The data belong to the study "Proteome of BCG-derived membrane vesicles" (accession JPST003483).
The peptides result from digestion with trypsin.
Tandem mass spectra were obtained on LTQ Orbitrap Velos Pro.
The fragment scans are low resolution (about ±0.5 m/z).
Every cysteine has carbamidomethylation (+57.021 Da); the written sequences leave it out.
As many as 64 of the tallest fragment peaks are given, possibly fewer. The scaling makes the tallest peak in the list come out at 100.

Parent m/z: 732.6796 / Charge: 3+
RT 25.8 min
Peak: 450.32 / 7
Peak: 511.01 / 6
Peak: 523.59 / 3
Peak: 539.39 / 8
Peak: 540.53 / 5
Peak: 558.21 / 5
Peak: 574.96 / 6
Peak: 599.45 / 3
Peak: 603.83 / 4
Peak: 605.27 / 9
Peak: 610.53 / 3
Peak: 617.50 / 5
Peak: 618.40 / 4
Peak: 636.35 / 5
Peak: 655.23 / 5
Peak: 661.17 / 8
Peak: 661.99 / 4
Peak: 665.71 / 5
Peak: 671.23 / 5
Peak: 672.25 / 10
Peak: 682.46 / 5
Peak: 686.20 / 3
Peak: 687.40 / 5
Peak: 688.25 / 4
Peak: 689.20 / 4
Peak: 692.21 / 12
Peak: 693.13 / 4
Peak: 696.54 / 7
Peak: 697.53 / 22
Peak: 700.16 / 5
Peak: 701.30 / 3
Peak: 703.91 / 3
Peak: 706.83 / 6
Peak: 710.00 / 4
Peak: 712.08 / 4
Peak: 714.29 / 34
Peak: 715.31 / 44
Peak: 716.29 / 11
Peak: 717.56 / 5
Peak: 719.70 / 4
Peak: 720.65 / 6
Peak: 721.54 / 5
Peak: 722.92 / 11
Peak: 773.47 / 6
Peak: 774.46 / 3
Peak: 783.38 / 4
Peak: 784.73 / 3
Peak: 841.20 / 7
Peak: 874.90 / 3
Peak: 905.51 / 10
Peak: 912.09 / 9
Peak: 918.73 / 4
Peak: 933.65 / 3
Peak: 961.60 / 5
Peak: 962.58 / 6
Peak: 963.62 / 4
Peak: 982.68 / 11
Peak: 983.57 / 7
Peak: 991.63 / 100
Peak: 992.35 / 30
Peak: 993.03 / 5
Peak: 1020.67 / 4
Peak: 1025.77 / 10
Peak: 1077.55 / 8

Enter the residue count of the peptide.
It contains 19 residues.

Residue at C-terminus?
K, lysine.

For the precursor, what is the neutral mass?
2195.017 Da, calculated as (m/z − 1.00728) × 3.

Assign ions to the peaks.
y6 = 773.47; y9 = 1077.55; y9++ = 539.39; y15++ = 905.51; y17++ = 991.63; b16++ = 912.09; b18++ = 1025.77; y17-H2O++ = 982.68; y6 M+1 = 774.46

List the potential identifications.
TIGDEDRNFAGSCYVHVQK
Match confidence: 0.99

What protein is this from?
Dye-decolorizing peroxidase (dyp, I6Y4U9), residues 164 to 182.